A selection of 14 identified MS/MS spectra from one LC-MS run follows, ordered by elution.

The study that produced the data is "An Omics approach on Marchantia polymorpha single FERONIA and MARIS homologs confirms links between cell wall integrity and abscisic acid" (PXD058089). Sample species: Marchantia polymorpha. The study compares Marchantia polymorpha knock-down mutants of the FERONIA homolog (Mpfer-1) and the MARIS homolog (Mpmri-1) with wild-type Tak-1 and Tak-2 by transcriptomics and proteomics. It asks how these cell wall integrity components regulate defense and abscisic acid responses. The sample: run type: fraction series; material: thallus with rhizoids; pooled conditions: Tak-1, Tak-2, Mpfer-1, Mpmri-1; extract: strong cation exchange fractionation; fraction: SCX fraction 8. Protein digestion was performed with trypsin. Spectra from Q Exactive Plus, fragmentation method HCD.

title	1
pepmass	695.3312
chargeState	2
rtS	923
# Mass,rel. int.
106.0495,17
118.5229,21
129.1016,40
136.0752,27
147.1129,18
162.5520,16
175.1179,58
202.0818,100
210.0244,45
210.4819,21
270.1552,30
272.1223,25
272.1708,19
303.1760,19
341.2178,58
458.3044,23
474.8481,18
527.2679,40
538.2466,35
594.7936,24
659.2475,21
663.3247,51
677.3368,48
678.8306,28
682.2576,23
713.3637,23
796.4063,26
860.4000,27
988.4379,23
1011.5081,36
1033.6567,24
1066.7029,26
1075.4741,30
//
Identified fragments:
175.1179 y1 +R
303.1760 y2 +Q
527.2679 y4 +SH
713.3637 y6 +SV
860.4000 y7 +M(ox)
1075.4741 y9 +SQ
538.2466 y9^2+
594.7936 y10^2+ +I
202.0818 b2 +SN
796.4063 y7-CH4SO
663.3247 prec-CH4SO^2+
Proposed peptides: {"SNISQM(ox)SVSHQR": "very strong"}

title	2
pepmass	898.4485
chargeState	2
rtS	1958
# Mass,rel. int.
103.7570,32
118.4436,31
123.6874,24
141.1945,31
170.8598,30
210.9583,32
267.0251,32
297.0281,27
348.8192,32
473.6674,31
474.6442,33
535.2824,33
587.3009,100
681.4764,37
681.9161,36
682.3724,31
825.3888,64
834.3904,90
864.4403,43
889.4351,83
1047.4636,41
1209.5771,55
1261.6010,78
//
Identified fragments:
587.3009 y5
1047.4636 y9
1261.6010 y11 +TI
834.3904 y15^2+
535.2824 b5
864.4403 b8 +TID
1209.5771 b11 +C(cam)GK
825.3888 b15^2+
889.4351 prec-H2O^2+
Proposed peptides: {"KAATYTIDC(cam)GKPVEDK": "strong"}

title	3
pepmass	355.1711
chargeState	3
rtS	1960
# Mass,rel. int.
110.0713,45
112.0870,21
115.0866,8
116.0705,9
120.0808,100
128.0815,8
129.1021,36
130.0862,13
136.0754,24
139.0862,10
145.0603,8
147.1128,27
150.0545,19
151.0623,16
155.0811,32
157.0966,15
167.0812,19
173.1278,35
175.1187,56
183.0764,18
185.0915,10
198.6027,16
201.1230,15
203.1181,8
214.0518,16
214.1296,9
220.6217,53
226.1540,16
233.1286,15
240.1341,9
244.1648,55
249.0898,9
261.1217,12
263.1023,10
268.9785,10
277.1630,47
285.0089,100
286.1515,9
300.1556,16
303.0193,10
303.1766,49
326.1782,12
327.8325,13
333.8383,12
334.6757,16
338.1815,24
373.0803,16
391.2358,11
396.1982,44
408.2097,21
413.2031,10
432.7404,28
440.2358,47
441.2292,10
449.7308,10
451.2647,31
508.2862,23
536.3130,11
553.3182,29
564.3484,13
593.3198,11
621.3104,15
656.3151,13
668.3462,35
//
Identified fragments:
175.1187 y1 +R
303.1766 y2 +Q
440.2358 y3 +H
220.6217 y3^2+
553.3182 y4 +L
277.1630 y4^2+
668.3462 y5 +D
334.6757 y5^2+
408.2097 y6^2+ +F
249.0898 b2 +TM(ox)
286.1515 y2-NH3
185.0915 b2-CH4SO
333.8383 prec-CH4SO^3+
110.0713 imm(H)
112.0870 imm(R-NH3)
120.0808 imm(F)
Proposed peptides: {"TM(ox)FDLHQR": "very strong"}

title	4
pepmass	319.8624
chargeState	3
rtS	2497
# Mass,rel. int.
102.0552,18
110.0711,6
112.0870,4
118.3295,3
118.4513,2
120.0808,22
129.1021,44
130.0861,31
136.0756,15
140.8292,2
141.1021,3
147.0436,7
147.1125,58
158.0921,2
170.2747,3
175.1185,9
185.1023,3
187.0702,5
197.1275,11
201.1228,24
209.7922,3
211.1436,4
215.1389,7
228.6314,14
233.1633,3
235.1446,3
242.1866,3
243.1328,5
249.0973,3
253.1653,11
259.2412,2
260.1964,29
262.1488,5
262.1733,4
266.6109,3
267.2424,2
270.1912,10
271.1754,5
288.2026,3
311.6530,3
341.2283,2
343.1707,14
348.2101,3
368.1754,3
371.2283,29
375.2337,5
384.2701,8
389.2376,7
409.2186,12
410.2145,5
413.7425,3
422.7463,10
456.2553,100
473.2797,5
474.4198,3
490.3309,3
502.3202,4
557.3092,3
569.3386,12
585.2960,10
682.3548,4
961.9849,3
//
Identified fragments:
147.1125 y1 +K
260.1964 y2 +L
389.2376 y3 +E
502.3202 y4 +I
422.7463 y7^2+ +RAD
270.1912 b2 +IR
341.2283 b3 +A
456.2553 b4 +D
228.6314 b4^2+
569.3386 b5 +I
129.1021 y1-H2O
130.0861 y1-NH3
242.1866 y2-H2O
371.2283 y3-H2O
413.7425 y7-H2O^2+
253.1653 b2-NH3
187.0702 AD internal
215.1389 IE-CO internal
243.1328 IE internal
343.1707 RAD internal
102.0552 imm(E)
112.0870 imm(R-NH3)
Proposed peptides: {"IRADIELK": "very strong"}

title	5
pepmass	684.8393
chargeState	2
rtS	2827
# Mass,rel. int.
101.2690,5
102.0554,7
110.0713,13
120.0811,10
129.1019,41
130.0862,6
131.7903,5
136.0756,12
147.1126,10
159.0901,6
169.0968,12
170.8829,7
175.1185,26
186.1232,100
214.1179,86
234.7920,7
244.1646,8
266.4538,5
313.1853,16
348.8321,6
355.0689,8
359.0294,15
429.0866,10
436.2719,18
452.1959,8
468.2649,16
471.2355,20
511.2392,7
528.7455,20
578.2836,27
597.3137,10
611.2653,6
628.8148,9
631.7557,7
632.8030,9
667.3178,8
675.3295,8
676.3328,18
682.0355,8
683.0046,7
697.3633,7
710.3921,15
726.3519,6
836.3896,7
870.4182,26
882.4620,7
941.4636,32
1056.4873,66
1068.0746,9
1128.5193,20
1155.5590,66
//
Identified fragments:
175.1185 y1 +R
468.2649 y4 +HGV
597.3137 y5 +E
710.3921 y6 +I
870.4182 y7 +C(cam)
941.4636 y8 +A
471.2355 y8^2+
1056.4873 y9 +D
528.7455 y9^2+
1155.5590 y10 +V
578.2836 y10^2+
214.1179 b2 +NV
313.1853 b3 +V
186.1232 a2
676.3328 prec-NH3^2+
102.0554 imm(E)
110.0713 imm(H)
Proposed peptides: {"NVVDAC(cam)IEHGVR": "very strong"}

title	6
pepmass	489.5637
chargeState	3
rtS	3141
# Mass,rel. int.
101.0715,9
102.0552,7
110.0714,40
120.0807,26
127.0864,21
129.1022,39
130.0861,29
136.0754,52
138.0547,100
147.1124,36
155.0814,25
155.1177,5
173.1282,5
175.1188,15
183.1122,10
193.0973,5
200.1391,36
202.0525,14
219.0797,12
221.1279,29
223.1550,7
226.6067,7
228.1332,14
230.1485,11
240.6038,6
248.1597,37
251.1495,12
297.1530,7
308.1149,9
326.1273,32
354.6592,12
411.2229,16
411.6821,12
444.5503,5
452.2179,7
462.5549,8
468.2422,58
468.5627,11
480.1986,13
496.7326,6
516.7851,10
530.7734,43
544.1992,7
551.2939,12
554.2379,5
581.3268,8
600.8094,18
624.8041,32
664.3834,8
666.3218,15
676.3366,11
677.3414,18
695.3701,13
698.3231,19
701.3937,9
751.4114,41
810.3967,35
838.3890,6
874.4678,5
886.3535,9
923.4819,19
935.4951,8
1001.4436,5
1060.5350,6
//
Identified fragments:
147.1124 y1 +K
248.1597 y2 +T
411.2229 y3 +Y
468.2422 y4 +G
581.3268 y5 +L
695.3701 y6 +N
810.3967 y7 +D
923.4819 y8 +L
1060.5350 y9 +H
530.7734 y9^2+
624.8041 y11^2+ +GM
698.3231 y12^2+ +M(ox)
219.0797 b2 +AM(ox)
544.1992 b5 +GMH
886.3535 b8 +LDN
129.1022 y1-H2O
130.0861 y1-NH3
230.1485 y2-H2O
666.3218 y12-CH4SO^2+
155.0814 b2-CH4SO
480.1986 b5-CH4SO
200.1391 NL-CO internal
223.1550 HL-CO internal
228.1332 NL internal
251.1495 HL internal
326.1273 GMH internal
110.0714 imm(H)
136.0754 imm(Y)
Proposed peptides: {"AM(ox)GMHLDNLGYTK": "very strong"}

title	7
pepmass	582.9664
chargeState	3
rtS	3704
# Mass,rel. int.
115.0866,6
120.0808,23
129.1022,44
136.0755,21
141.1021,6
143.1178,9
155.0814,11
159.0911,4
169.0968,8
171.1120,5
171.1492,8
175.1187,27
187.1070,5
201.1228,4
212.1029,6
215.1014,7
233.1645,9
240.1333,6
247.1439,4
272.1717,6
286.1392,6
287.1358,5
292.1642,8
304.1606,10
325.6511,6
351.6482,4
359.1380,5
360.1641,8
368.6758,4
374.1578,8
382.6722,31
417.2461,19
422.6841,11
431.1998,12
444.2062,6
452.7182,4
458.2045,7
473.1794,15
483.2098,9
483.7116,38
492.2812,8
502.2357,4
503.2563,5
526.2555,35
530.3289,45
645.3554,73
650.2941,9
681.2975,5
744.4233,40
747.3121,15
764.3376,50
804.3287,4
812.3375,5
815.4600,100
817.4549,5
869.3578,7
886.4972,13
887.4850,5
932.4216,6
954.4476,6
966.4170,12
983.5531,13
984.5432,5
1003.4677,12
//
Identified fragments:
175.1187 y1 +R
304.1606 y2 +E
417.2461 y3 +I
530.3289 y4 +L
645.3554 y5 +D
744.4233 y6 +V
815.4600 y7 +A
886.4972 y8 +A
983.5531 y9 +P
492.2812 y9^2+
292.1642 b2 +KY
503.2563 b4 +PN
650.2941 b5 +M(ox)
325.6511 b5^2+
764.3376 b6 +N
382.6722 b6^2+
431.1998 b7^2+ +P
932.4216 b8 +A
1003.4677 b9 +A
502.2357 b9^2+
287.1358 y2-NH3
747.3121 b6-NH3
374.1578 b6-NH3^2+
422.6841 b7-NH3^2+
458.2045 b8-NH3^2+
141.1021 PA-CO internal
143.1178 AV-CO internal
169.0968 PA internal
171.1120 AV internal
187.1070 VD-CO internal
212.1029 PN internal
215.1014 VD internal
240.1333 PAA internal
286.1392 AVD internal
359.1380 PNM(ox) internal
473.1794 PNM(ox)N internal
136.0755 imm(Y)
Proposed peptides: {"KYPNM(ox)NPAAVDLIER": "very strong"}

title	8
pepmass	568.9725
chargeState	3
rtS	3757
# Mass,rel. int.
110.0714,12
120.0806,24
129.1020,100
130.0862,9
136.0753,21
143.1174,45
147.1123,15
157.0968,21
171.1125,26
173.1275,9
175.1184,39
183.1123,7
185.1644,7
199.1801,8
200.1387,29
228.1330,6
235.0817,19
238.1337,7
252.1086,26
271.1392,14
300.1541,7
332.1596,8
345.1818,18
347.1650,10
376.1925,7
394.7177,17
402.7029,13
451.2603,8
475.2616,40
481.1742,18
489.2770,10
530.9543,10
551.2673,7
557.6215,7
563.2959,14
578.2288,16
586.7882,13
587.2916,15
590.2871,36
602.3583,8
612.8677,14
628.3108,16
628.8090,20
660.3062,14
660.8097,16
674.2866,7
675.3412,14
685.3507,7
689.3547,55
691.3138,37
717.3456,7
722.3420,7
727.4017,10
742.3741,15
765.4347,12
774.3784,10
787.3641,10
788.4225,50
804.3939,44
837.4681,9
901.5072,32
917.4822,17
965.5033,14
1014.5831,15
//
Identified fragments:
175.1184 y1 +R
347.1650 y3 +GD
475.2616 y4 +K
238.1337 y4^2+
590.2871 y5 +D
689.3547 y6 +V
345.1818 y6^2+
788.4225 y7 +V
394.7177 y7^2+
901.5072 y8 +L
451.2603 y8^2+
1014.5831 y9 +L
612.8677 y11^2+ +PI
727.4017 y13^2+ +ND
530.9543 y14^3+ +H
252.1086 b2 +NH
481.1742 b4 +ND
578.2288 b5 +P
691.3138 b6 +I
804.3939 b7 +L
402.7029 b7^2+
917.4822 b8 +L
235.0817 b2-NH3
674.2866 b6-NH3
787.3641 b7-NH3
563.2959 prec-NH3^3+
110.0714 imm(H)
Proposed peptides: {"NHNDPILLVVDKGDR": "very strong"}

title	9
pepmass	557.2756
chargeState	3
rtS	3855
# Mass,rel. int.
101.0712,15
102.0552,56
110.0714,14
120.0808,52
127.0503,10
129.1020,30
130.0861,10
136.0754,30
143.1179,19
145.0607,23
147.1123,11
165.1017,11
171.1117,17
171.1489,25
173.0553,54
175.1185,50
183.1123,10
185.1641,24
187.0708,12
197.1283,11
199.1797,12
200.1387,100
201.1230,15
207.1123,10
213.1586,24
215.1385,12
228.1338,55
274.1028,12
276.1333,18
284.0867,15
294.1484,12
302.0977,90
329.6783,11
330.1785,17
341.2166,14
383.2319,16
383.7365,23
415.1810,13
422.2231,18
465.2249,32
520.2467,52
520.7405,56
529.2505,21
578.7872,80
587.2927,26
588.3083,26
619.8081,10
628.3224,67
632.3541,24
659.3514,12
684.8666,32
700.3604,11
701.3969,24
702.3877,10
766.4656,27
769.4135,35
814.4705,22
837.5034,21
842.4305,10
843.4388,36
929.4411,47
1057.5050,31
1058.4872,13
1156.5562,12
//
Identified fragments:
175.1185 y1 +R
632.3541 y5
769.4135 y6 +H
929.4411 y7 +C(cam)
465.2249 y7^2+
1057.5050 y8 +Q
529.2505 y8^2+
578.7872 y9^2+ +V
628.3224 y10^2+ +V
684.8666 y11^2+ +I
173.0553 b2 +DG
302.0977 b3 +E
415.1810 b4 +I
520.7405 y8-NH3^2+
619.8081 y10-NH3^2+
284.0867 b3-H2O
145.0607 a2
274.1028 a3
185.1641 IV-CO internal
187.0708 GE internal
200.1387 VQ-CO internal
213.1586 IV internal
228.1338 VQ internal
101.0712 imm(Q)
102.0552 imm(E)
110.0714 imm(H)
Proposed peptides: {"DGEIVVQC(cam)HNMVLR": "very strong"}

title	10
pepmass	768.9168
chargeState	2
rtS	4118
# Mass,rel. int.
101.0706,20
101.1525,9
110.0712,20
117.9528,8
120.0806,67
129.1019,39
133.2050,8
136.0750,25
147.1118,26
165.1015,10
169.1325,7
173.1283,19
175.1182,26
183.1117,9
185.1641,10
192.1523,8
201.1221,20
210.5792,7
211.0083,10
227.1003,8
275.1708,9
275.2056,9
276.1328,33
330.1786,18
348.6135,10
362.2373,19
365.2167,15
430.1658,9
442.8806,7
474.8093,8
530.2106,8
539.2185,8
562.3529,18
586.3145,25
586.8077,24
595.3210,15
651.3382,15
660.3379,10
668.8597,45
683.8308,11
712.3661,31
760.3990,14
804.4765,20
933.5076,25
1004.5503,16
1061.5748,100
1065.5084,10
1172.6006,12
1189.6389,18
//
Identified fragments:
147.1118 y1 +K
275.2056 y2 +K
362.2373 y3 +S
562.3529 y5 +SI
804.4765 y7 +LE
1004.5503 y9 +AE
1061.5748 y10 +G
1189.6389 y11 +Q
595.3210 y11^2+
668.8597 y12^2+ +F
712.3661 y13^2+ +S
201.1221 b2 +LS
129.1019 y1-H2O
1172.6006 y11-NH3
586.3145 y11-H2O^2+
586.8077 y11-NH3^2+
660.3379 y12-NH3^2+
183.1117 b2-H2O
330.1786 b3-H2O
173.1283 a2
760.3990 prec-NH3^2+
276.1328 FQ internal
101.0706 imm(Q)
120.0806 imm(F)
Proposed peptides: {"LSFQGAELESISKK": "very strong"}

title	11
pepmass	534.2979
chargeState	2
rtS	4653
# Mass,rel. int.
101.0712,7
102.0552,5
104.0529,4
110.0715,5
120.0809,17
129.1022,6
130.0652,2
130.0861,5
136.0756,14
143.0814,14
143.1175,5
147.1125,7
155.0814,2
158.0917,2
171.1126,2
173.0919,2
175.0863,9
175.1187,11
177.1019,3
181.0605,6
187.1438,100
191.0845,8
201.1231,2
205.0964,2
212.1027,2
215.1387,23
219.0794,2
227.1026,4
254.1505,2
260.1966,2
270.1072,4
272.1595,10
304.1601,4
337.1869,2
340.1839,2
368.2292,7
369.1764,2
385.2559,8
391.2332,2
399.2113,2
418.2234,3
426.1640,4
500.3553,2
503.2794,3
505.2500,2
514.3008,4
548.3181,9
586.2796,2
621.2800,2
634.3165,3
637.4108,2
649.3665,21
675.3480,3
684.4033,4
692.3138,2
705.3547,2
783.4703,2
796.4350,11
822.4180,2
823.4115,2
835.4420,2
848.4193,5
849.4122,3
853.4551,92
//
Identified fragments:
175.1187 y1 +R
385.2559 y3 +PL
548.3181 y4 +Y
649.3665 y5 +T
796.4350 y6 +F
853.4551 y7 +G
215.1387 b2 +TL
272.1595 b3 +G
158.0917 y1-NH3
368.2292 y3-NH3
835.4420 y7-H2O
418.2234 y7-H2O^2+
254.1505 b3-H2O
187.1438 a2
143.1175 LG-CO internal
171.1126 LG internal
177.1019 GF-CO internal
205.0964 GF internal
120.0809 imm(F)
136.0756 imm(Y)
Proposed peptides: {"TLGFTYPLR": "very strong"}

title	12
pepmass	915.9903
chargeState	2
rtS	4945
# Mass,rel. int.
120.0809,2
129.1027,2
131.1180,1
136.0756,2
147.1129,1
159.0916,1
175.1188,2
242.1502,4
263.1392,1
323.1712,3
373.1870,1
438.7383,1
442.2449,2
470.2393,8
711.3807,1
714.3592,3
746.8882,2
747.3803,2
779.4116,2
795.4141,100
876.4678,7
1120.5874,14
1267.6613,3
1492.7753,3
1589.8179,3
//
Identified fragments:
175.1188 y1 +R
779.4116 y8
876.4678 y9 +P
438.7383 y9^2+
1120.5874 y11 +PF
1267.6613 y12 +F
1492.7753 y15 +PGA
746.8882 y15^2+
1589.8179 y16 +P
795.4141 y16^2+
242.1502 b2 +LQ
711.3807 b7
323.1712 QPP internal
373.1870 PGAF internal
470.2393 PPGAF internal
120.0809 imm(F)
Proposed peptides: {"LQPPGAFPFPPPGGPQAR": "strong"}

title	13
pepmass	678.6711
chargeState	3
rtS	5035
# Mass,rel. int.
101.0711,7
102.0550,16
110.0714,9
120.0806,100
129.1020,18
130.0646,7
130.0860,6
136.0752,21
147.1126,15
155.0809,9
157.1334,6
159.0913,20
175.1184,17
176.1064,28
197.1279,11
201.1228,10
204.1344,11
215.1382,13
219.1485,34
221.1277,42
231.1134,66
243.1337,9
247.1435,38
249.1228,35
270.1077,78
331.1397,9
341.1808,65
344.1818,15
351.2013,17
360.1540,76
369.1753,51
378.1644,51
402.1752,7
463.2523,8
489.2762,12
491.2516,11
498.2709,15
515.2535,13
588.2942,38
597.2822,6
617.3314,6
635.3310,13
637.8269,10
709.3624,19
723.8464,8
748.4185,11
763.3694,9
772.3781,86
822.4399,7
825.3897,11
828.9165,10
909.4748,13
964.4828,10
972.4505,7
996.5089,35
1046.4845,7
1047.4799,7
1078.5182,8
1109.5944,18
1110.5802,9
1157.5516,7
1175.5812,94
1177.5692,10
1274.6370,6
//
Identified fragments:
147.1126 y1 +K
204.1344 y2 +G
351.2013 y3 +F
176.1064 y3^2+
498.2709 y4 +F
635.3310 y5 +H
748.4185 y6 +L
964.4828 y8 +SE
1078.5182 y9 +N
1175.5812 y10 +P
1274.6370 y11 +V
637.8269 y11^2+
723.8464 y13^2+ +GD
772.3781 y14^2+ +P
828.9165 y15^2+ +L
249.1228 b2 +FT
378.1644 b3 +E
491.2516 b4 +L
588.2942 b5 +P
1157.5516 b11
129.1020 y1-H2O
130.0860 y1-NH3
763.3694 y14-H2O^2+
231.1134 b2-H2O
360.1540 b3-H2O
221.1277 a2
463.2523 a4
155.0809 PG internal
197.1279 VP internal
215.1382 EL-CO internal
243.1337 EL internal
270.1077 PGD internal
344.1818 TEL internal
369.1753 PGDV internal
102.0550 imm(E)
110.0714 imm(H)
120.0806 imm(F)
Proposed peptides: {"FTELPGDVPNSELHFFGK": "very strong"}

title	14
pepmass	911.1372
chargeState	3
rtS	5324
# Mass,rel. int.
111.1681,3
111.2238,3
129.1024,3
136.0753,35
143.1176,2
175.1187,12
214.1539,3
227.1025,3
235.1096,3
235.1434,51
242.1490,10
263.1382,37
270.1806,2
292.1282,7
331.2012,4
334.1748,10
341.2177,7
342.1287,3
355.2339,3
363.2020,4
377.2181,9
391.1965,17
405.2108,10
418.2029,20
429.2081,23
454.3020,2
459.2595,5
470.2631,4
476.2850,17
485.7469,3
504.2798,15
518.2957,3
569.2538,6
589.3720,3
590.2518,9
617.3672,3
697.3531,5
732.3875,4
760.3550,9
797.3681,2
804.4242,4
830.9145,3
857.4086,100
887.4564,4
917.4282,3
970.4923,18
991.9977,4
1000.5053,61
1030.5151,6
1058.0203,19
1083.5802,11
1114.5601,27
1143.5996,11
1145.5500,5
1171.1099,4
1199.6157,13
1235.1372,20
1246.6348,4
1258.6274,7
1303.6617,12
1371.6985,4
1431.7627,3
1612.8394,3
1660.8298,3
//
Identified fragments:
175.1187 y1 +R
418.2029 y4 +AGD
590.2518 y6 +GD
760.3550 y8 +GL
857.4086 y9 +P
429.2081 y9^2+
970.4923 y10 +I
485.7469 y10^2+
1083.5802 y11 +I
1246.6348 y12 +Y
1303.6617 y13 +G
1431.7627 y14 +K
1660.8298 y16 +ND
830.9145 y16^2+
887.4564 y17^2+ +L
1000.5053 y19^2+ +PE
1058.0203 y20^2+ +D
1114.5601 y21^2+ +I
1171.1099 y22^2+ +I
1199.6157 y23^2+ +G
1235.1372 y24^2+ +A
263.1382 b2 +VY
334.1748 b3 +A
391.1965 b4 +G
504.2798 b5 +I
617.3672 b6 +I
732.3875 b7 +D
991.9977 y19-NH3^2+
235.1434 a2
363.2020 a4
476.2850 a5
589.3720 a6
227.1025 PE internal
242.1490 AGI internal
292.1282 YAG internal
342.1287 DPE internal
355.2339 AGII internal
405.2108 YAGI internal
569.2538 PELND internal
697.3531 PELNDK internal
136.0753 imm(Y)
Proposed peptides: {"VYAGIIDPELNDKGYIIPGLGDAGDR": "very strong"}